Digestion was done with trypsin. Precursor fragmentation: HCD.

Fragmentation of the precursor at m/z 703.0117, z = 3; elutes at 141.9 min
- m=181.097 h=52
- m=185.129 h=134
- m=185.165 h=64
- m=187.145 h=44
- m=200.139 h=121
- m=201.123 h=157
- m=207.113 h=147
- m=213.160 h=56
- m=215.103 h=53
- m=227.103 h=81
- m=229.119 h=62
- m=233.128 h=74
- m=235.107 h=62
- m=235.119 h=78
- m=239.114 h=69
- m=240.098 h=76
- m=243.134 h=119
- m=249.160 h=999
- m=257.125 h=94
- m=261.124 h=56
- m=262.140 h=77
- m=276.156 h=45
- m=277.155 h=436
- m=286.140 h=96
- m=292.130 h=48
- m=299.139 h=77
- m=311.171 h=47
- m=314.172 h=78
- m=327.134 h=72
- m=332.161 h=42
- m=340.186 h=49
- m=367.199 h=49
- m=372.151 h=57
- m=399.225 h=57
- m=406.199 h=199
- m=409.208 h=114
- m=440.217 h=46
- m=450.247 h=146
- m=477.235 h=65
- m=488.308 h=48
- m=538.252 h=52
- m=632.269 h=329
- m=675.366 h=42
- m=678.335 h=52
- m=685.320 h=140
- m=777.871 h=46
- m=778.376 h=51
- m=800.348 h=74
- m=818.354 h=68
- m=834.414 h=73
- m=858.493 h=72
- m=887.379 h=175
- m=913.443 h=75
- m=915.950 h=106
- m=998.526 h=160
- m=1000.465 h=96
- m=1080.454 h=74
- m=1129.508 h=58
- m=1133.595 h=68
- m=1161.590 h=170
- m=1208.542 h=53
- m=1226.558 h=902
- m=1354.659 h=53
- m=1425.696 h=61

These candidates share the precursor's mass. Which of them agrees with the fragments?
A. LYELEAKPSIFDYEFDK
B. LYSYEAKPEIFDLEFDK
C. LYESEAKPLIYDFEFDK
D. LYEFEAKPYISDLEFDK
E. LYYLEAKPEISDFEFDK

(E)
Matched b and y ions: 6 for A, 6 for B, 8 for C, 6 for D and 16 for E.

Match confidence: high, 99%
Explained peaks:
  262.140 y2
  409.208 y3
  538.252 y4
  685.320 y5
  800.348 y6
  887.379 y7
  1000.465 y8
  1129.508 y9
  1226.558 y10
  1354.659 y11
  1425.696 y12
  777.871 y13++
  834.414 y14++
  915.950 y15++
  277.155 b2
  440.217 b3
  1208.542 y10-H2O
  249.160 a2
  200.139 int AK
  201.123 int IS
  227.103 int PE
  243.134 int LE
  299.139 int YY-CO
  314.172 int LEA
  327.134 int YY
  340.186 int PEI
  406.199 int YLE
  477.235 int YLEA
  778.376 y13++ M+1